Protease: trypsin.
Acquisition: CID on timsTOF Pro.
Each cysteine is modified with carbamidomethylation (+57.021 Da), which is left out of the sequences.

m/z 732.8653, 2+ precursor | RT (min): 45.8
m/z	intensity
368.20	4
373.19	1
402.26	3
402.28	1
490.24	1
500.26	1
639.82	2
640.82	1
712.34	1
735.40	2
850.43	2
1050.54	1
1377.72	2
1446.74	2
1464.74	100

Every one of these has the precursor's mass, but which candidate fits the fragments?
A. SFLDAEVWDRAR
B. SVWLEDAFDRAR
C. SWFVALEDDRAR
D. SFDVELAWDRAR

B. Matching the b and y ions to the spectrum gives 2 for A, 8 for B, 2 for C and 2 for D.

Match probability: 99%
Marked peaks:
402.26,y3
735.40,y6
368.20,y6^2+
850.43,y7
490.24,y8^2+
639.82,y10^2+
1377.72,y11
373.19,b3
500.26,y4-NH3
712.34,b6-H2O
1464.74,p